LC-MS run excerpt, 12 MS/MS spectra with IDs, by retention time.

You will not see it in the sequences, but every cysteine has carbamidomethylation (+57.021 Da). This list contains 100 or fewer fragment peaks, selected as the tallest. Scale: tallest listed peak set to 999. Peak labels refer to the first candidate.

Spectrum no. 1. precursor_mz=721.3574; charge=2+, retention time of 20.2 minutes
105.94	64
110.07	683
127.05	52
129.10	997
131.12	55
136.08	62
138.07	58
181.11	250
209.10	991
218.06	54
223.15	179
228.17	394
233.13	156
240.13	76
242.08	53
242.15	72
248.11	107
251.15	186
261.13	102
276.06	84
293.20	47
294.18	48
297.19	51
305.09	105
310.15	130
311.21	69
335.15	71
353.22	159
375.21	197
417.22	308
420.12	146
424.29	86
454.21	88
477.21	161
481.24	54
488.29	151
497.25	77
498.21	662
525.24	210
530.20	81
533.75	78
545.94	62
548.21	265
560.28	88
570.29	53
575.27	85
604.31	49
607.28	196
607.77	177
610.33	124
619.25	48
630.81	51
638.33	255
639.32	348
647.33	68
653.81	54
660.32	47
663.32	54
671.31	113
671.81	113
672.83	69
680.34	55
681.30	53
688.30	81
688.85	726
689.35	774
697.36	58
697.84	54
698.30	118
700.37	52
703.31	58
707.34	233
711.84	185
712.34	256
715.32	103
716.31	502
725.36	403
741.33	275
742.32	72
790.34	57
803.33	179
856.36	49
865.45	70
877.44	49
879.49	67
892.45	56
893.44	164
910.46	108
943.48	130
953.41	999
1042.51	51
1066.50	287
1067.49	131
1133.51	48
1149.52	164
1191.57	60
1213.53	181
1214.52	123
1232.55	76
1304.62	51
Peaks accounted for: 136.08: immonium Y; 228.17: b2; 311.21: b3-CH4SO; 375.21: b3; 424.29: b4-CH4SO; 477.21: y7++; 488.29: b4; 498.21: y3; 525.24: y8-NH3++; 533.75: y8++; 575.27: y9-CH4SO++; 607.28: y9++; 639.32: y10-CH4SO++; 671.31: y10++; 671.81: y10++ isotope; 688.85: prec-CH4SO++; 689.35: prec-CH4SO++ isotope; 700.37: b6; 711.84: prec-H2O++; 712.34: prec-NH3++; 741.33: y5; 856.36: y6; 879.49: b8-CH4SO; 943.48: b8; 953.41: y7; 1066.50: y8; 1213.53: y9
Putative peptide: VKM(ox)LPDKDCRY selected as M+1
Reliability: 90%
Intensity explained: 40%; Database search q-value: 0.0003

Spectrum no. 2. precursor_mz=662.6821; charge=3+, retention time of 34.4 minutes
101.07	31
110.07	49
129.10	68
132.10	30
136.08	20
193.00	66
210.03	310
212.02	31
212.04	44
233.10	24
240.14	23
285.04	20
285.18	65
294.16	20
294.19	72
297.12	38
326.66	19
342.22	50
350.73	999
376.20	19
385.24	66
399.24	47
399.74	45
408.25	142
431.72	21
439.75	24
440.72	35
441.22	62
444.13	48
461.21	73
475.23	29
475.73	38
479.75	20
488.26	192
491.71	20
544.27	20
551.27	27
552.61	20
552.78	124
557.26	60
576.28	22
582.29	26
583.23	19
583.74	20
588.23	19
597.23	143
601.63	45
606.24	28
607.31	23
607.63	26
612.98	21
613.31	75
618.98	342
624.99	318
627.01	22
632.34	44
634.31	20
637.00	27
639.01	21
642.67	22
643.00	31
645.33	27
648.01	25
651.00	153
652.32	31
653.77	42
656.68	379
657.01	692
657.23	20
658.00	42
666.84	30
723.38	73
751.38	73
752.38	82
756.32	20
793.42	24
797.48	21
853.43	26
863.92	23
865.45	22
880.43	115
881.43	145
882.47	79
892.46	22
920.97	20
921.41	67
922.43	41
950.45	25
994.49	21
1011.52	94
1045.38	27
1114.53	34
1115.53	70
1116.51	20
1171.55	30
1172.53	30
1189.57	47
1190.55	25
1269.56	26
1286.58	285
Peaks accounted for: 101.07: a1; 132.10: y1; 297.12: b3-NH3; 342.22: y6-NH3++; 350.73: y6++; 399.74: y7-NH3++; 408.25: y7++; 479.75: y8-NH3++; 488.26: y8++; 544.27: y9-NH3++; 552.78: y9++; 656.68: prec-H2O+++; 657.01: prec-NH3+++; 666.84: y11++; 723.38: y12++; 863.92: b15++; 865.45: b8-NH3; 892.46: y15-NH3++; 920.97: y16-NH3++; 994.49: b9-NH3; 1011.52: b9; 1171.55: b10; 1269.56: b11-NH3; 1286.58: b11
Putative peptide: QGQARLVEECN(deam)GRRAKL
Reliability: 99%
Intensity explained: 46%; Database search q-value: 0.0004

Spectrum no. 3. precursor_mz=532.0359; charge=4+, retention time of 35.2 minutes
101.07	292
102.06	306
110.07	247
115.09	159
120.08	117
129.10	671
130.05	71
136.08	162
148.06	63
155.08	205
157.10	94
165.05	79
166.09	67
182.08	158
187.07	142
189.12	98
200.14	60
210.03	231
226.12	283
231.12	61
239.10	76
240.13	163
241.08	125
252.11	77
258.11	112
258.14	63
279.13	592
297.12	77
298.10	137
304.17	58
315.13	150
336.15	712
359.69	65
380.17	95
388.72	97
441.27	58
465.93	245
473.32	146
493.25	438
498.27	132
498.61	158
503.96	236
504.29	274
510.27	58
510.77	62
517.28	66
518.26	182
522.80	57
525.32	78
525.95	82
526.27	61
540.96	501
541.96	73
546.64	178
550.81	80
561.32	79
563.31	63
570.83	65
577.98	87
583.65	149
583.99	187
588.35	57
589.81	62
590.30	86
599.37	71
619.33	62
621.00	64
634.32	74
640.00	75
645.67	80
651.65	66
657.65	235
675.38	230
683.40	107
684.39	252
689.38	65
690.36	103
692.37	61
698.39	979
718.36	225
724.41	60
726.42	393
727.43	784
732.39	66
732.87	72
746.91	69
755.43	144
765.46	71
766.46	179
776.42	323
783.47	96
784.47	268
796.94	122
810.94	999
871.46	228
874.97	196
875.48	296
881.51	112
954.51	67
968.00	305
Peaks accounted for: 101.07: immonium Q; 110.07: immonium H; 200.14: a2; 388.72: y7++; 473.32: y4; 550.81: y10++; 588.35: y5; 675.38: y6; 776.42: y7; 796.94: y14++; 875.48: y8
Putative peptide: INRM(ox)HNQIPQVTSDGKRL selected as M+2
Reliability: 85%
Intensity explained: 11%; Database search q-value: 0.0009

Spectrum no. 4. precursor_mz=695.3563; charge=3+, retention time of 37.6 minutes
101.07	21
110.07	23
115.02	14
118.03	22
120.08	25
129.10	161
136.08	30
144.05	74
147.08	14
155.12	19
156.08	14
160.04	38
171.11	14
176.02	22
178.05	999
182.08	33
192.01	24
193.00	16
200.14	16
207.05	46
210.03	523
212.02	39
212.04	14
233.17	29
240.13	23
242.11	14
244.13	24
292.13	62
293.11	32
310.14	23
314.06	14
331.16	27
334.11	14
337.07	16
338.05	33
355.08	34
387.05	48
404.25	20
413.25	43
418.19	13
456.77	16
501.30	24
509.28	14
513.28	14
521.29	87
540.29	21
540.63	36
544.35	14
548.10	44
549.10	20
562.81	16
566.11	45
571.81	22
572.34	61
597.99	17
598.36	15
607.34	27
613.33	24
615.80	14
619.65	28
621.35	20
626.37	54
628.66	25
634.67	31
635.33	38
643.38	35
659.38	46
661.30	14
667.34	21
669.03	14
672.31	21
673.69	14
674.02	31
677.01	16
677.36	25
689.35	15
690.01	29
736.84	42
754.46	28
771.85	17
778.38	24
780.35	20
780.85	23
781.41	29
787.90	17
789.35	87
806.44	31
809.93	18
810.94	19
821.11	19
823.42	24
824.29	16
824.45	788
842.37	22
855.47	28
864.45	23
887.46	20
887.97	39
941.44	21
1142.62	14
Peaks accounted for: 101.07: immonium Q; 136.08: immonium Y; 182.08: y1; 292.13: y2-H2O; 293.11: y2-NH3; 310.14: y2; 404.25: b7-H2O++; 413.25: b7++; 456.77: b8++; 509.28: y4; 513.28: b4; 562.81: b10-H2O++; 571.81: b10++; 621.35: b11++; 626.37: b5; 673.69: prec-CH4SO+++; 674.02: prec-CH4SO+++ isotope; 689.35: prec-NH3+++; 754.46: b6; 787.90: b14++; 823.42: b15++; 842.37: y7; 887.46: b16++; 887.97: b16++ isotope; 941.44: y8; 1142.62: b10
Putative peptide: LRENIKASTEVGEM(ox)AKQY selected as M+1
Reliability: 90%
Intensity explained: 13%; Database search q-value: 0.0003

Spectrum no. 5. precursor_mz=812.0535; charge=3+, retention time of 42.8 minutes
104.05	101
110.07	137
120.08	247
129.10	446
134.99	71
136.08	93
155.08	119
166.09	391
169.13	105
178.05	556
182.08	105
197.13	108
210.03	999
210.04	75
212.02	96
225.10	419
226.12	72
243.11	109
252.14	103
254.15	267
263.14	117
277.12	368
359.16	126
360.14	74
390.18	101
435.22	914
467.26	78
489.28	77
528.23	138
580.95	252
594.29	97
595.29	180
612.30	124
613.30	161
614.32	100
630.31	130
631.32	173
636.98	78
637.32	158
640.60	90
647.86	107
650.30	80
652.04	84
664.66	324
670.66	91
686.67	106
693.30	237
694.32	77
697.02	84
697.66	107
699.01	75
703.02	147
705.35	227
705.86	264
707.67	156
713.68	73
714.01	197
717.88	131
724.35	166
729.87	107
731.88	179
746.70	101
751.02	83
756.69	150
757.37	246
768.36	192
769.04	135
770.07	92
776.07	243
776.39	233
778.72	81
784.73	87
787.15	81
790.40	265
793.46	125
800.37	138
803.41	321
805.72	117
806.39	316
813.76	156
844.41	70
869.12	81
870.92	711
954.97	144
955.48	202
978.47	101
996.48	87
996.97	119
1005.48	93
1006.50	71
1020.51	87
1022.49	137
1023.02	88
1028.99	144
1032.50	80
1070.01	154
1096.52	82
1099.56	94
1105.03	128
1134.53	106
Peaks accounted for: 110.07: immonium H; 120.08: immonium F; 136.08: immonium Y; 166.09: y1; 225.10: b2; 277.12: y2-H2O; 528.23: internal PATEE; 693.30: y6; 694.32: b7-H2O; 731.88: b14++; 805.72: prec-H2O+++; 870.92: b16++; 954.97: b18++; 955.48: b18++ isotope; 996.48: b19-H2O++; 996.97: b19-NH3++; 1005.48: b19++; 1070.01: b20++; 1096.52: y20-NH3++; 1105.03: y20++; 1134.53: b21++
Putative peptide: SHGSNTKAIRTTAHYDPATEEF selected as M+1
Reliability: 90%
Intensity explained: 25%; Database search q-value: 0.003

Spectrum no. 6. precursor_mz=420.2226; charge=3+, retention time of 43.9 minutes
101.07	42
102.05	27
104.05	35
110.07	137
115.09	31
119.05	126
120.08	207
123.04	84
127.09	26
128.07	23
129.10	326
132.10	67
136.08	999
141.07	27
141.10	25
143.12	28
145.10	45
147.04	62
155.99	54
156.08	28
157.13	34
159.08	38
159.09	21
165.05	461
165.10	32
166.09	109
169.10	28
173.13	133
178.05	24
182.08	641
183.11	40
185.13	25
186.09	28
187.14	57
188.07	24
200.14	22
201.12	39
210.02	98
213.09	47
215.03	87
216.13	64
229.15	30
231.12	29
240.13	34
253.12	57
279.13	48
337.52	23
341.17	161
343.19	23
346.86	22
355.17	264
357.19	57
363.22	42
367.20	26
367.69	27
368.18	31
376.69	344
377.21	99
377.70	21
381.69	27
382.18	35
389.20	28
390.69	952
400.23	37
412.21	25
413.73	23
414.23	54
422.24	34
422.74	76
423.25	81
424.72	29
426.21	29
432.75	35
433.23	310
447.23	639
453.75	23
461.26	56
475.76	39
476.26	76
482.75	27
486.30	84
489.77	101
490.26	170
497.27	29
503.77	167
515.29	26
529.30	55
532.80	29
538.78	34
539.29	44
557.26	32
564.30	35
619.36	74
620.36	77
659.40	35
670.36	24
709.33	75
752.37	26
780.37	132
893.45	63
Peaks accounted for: 101.07: immonium Q; 102.05: immonium E; 110.07: immonium H; 136.08: immonium Y; 157.13: internal AL-CO; 182.08: y1; 185.13: internal AL; 186.09: b2; 253.12: y2; 355.17: b6++; 381.69: b7-H2O++; 382.18: b7-NH3++; 390.69: b7++; 426.21: b4-NH3; 447.23: b8++; 503.77: b9++; 539.29: b10++; 709.33: b6; 752.37: a7; 780.37: b7; 893.45: b8
Putative peptide: GQTREHALLAY
Reliability: 99%
Intensity explained: 46%; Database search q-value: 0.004

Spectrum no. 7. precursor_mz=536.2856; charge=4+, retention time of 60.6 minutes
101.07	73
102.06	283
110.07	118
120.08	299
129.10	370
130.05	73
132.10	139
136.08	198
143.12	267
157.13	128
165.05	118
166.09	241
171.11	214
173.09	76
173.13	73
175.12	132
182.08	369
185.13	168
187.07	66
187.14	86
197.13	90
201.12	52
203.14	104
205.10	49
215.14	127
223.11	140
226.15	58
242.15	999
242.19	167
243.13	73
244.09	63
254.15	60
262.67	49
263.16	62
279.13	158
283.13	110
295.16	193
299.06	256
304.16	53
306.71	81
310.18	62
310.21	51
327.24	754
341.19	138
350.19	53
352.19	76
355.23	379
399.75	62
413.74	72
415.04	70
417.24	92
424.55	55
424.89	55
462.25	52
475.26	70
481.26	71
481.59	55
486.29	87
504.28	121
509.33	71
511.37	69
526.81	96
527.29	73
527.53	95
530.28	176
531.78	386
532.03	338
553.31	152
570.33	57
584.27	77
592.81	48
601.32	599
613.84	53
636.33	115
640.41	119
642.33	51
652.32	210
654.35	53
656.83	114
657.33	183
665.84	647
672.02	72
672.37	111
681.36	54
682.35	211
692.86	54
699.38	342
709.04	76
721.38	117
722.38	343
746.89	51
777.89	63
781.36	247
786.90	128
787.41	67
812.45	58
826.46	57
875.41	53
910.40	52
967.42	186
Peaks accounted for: 101.07: a1; 102.06: immonium E; 175.12: y1; 304.16: y2; 341.19: b6-H2O++; 350.19: b6++; 417.24: y3; 462.25: b8-H2O++; 504.28: y4; 531.78: prec-H2O++++; 532.03: prec-NH3++++; 553.31: b5-NH3; 570.33: b5; 592.81: y11-NH3++; 601.32: y11++; 654.35: b12-NH3++; 656.83: y12-H2O++; 657.33: y12-NH3++; 665.84: y12++; 672.02: y18+++; 681.36: b6-H2O; 682.35: b6-NH3; 699.38: b6; 722.38: y13++; 746.89: b14-NH3++; 777.89: y14-H2O++; 786.90: y14++; 812.45: b7; 875.41: y8
Putative peptide: QARTIEIEGLRGANESLER
Reliability: 99%
Intensity explained: 33%; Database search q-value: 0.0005

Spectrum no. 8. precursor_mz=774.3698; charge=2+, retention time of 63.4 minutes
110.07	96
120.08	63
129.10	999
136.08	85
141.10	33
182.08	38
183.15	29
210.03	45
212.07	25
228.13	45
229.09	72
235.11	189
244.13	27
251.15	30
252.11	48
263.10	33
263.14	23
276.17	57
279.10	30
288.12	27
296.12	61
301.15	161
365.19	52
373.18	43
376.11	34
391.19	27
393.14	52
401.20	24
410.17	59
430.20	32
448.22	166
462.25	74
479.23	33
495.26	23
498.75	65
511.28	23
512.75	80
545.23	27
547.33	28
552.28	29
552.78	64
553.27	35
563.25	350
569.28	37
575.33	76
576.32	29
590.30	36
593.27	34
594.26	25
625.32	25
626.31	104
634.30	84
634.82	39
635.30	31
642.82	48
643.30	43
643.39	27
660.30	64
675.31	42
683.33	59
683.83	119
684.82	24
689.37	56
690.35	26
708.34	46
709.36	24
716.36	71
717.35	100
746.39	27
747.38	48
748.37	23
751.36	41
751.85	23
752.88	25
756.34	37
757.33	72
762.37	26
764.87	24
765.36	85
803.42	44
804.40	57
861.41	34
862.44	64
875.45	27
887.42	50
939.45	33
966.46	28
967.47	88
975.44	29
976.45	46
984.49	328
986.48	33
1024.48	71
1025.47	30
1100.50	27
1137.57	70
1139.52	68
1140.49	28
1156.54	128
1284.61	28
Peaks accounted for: 110.07: immonium H; 120.08: immonium F; 136.08: immonium Y; 182.08: y1; 228.13: internal IN; 229.09: internal NN; 235.11: a2; 251.15: internal HI; 252.11: internal GGH; 263.10: b2; 276.17: internal FK; 279.10: y2-NH3; 296.12: y2; 301.15: internal KGD; 365.19: internal HIN; 373.18: b3-H2O; 391.19: b3; 393.14: y3-NH3; 410.17: y3; 430.20: b4-H2O; 448.22: b4; 462.25: internal PIGGH; 512.75: b10++; 545.23: b5-H2O; 563.25: b5; 569.28: b11++; 575.33: internal PIGGHI; 626.31: b12++; 634.30: y12-NH3++; 642.82: y12++; 643.30: y5-NH3; 660.30: b6; 683.33: b13++; 716.36: y13++; 756.34: b7-NH3; 757.33: y7-NH3; 764.87: prec-H2O++; 765.36: prec-NH3++; 887.42: b9; 967.47: y9-NH3; 984.49: y9; 1024.48: b10; 1137.57: b11; 1139.52: y11-NH3; 1156.54: y11; 1284.61: y12
Putative peptide: DFKGDPIGGHINNY selected as M+1
Reliability: 99%
Intensity explained: 55%; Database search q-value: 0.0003

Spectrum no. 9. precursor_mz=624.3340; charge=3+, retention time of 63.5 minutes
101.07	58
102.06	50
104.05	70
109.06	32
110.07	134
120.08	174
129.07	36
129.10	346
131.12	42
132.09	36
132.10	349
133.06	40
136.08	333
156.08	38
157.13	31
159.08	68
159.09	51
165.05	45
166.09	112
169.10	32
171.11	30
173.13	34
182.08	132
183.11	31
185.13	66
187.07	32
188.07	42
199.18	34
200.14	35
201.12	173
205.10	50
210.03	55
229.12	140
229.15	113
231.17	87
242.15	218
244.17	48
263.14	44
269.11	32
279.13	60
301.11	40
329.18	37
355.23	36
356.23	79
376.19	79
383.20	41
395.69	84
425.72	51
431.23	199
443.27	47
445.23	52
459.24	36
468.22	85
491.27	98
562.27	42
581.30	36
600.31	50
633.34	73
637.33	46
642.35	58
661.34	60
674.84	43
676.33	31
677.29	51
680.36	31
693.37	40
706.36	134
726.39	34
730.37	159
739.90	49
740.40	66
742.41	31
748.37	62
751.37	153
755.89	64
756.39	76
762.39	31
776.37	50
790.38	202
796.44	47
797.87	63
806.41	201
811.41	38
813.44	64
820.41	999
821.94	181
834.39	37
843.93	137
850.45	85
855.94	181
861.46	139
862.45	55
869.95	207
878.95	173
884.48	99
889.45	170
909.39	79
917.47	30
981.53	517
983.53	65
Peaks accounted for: 101.07: immonium Q; 102.06: immonium E; 132.10: y1; 136.08: immonium Y; 169.10: internal PA; 201.12: a2; 229.12: b2; 231.17: y2; 383.20: internal REP; 395.69: b6++; 445.23: b7++; 491.27: y9++; 562.27: internal YQRN; 739.90: y13++; 740.40: y13++ isotope; 742.41: y6; 755.89: b13++; 756.39: b13++ isotope; 762.39: a6; 790.38: b6; 811.41: b14-H2O++; 813.44: y7; 820.41: b14++; 861.46: a7; 869.95: b15++; 878.95: y15++; 884.48: y8; 889.45: b7; 981.53: y9
Putative peptide: IDYQRNVPAAREPEVL selected as M+1
Reliability: 99%
Intensity explained: 46%; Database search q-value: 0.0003

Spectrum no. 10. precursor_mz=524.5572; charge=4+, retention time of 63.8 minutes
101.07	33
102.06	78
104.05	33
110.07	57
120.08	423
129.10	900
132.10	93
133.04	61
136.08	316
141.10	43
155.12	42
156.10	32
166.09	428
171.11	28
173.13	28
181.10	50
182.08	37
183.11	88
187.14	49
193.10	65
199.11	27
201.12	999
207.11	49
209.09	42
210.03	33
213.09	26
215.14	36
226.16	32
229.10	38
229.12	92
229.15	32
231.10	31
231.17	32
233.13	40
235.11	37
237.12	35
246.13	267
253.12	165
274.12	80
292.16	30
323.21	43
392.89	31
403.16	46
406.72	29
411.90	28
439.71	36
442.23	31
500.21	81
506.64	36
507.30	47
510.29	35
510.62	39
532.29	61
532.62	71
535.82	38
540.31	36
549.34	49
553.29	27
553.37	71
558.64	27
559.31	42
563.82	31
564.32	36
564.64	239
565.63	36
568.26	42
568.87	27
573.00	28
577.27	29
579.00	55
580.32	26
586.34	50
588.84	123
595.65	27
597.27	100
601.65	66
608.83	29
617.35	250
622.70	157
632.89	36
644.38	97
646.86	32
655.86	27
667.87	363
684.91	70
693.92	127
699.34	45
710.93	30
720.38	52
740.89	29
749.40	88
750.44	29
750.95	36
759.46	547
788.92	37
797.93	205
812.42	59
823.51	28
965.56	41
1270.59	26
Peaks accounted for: 102.06: immonium E; 132.10: y1; 136.08: immonium Y; 201.12: a2; 229.12: b2; 231.17: y2; 323.21: internal PPK; 406.72: b8-H2O++; 506.64: y14+++; 549.34: y15+++; 553.37: y5; 622.70: y17+++; 632.89: y11++; 710.93: y13++; 750.95: y14-NH3++; 759.46: y14++; 812.42: b8-H2O; 823.51: y15++
Putative peptide: DLGYKPGVEAIRKNPPKVL selected as M+1
Reliability: 90%
Intensity explained: 29%; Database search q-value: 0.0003

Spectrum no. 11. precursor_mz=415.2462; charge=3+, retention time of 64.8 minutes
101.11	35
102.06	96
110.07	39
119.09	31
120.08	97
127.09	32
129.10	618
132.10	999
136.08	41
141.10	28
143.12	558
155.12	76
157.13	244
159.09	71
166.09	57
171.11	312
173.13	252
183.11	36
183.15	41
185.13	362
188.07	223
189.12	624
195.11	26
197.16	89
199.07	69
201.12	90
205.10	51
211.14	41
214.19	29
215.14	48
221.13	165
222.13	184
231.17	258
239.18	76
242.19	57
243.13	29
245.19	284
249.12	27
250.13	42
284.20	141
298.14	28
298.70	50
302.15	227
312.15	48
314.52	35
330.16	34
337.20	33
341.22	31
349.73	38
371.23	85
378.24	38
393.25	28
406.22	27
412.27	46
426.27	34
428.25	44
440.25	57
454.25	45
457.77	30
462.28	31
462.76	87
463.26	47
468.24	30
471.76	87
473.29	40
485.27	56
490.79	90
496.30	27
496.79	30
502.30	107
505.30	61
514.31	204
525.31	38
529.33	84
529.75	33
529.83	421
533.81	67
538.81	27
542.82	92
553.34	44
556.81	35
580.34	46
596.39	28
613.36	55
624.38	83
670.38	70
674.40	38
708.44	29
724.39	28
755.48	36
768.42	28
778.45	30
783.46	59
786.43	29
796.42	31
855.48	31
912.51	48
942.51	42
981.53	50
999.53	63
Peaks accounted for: 101.11: a1; 102.06: immonium E; 132.10: y1; 171.11: y2-H2O; 189.12: y2; 214.19: a2; 242.19: b2; 284.20: y3-H2O; 312.15: internal IES-H2O; 330.16: internal IES; 371.23: b3; 428.25: b7++; 462.76: b8-H2O++; 463.26: b8-NH3++; 468.24: b4-NH3; 471.76: b8++; 485.27: b4; 556.81: b10++; 613.36: b5; 708.44: b6-H2O; 855.48: b7; 942.51: b8
Putative peptide: KIENKIESIGL
Reliability: 99%
Intensity explained: 30%; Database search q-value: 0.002

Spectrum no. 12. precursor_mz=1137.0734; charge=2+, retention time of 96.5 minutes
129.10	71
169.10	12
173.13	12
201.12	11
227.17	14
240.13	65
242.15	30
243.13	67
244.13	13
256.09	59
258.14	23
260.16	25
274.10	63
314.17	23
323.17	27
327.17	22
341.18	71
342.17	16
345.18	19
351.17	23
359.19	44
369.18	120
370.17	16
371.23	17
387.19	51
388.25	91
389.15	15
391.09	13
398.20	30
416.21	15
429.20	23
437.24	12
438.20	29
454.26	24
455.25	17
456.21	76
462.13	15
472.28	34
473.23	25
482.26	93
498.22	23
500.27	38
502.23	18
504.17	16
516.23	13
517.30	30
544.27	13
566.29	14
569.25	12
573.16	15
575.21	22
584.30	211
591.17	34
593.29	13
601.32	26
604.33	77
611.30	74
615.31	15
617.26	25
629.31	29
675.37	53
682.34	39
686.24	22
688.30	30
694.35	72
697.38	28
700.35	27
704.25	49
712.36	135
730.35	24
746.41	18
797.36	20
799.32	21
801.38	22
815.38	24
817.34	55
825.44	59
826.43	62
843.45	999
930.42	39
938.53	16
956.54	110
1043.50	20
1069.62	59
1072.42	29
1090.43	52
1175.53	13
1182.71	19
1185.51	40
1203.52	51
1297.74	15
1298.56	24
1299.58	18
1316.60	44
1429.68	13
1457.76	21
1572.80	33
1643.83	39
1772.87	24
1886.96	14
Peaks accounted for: 169.10: internal PA; 173.13: internal SI-CO; 201.12: internal SI; 227.17: internal IL; 240.13: internal PAA; 242.15: y2-H2O; 243.13: y2-NH3; 256.09: b3-H2O; 258.14: internal EK; 260.16: y2; 274.10: b3; 314.17: internal LEA; 327.17: internal PAAS; 345.18: internal SEK; 359.19: a4; 369.18: b4-H2O; 371.23: y3-NH3; 387.19: b4; 388.25: y3; 389.15: internal CDI; 391.09: internal DCD; 416.21: internal ASEK; 429.20: internal LEAD; 456.21: internal PAASE; 462.13: internal ADCD; 472.28: a5; 482.26: b5-H2O; 500.27: b5; 502.23: internal CDIL; 504.17: internal DCDI; 517.30: y4; 584.30: internal PAASEK; 604.33: y5; 611.30: b6-H2O; 629.31: b6; 675.37: y6; 682.34: b7-H2O; 700.35: b7; 746.41: y7; 815.38: b8; 825.44: y8-H2O; 826.43: y8-NH3; 843.45: y8; 938.53: y9-H2O; 956.54: y9; 1069.62: y10; 1072.42: b10-H2O; 1090.43: b10; 1175.53: a11; 1182.71: y11; 1185.51: b11-H2O; 1203.52: b11; 1297.74: y12; 1316.60: b12; 1429.68: b13; 1457.76: y13; 1572.80: y14; 1643.83: y15; 1772.87: y16
Putative peptide: EGSILEADCDILIPAASEKQL selected as M+1
Reliability: 99%
Intensity explained: 74%; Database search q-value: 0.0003

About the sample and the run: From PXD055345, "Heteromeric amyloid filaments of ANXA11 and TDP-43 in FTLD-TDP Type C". The sample originates from Homo sapiens. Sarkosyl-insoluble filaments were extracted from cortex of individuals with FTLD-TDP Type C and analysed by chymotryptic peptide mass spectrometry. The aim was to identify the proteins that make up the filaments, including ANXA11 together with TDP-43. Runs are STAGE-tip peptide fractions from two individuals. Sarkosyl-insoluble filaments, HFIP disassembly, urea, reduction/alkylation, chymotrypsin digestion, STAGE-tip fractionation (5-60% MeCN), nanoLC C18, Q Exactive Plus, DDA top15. Experimental condition: material: prefrontal cortex, sarkosyl-insoluble filament extract; clinical group: FTLD-TDP type C; extract: sarkosyl-insoluble, chymotrypsin digest; fraction: 2. Proteolysis: chymotrypsin. How were the spectra acquired? On Q Exactive Plus, using HCD.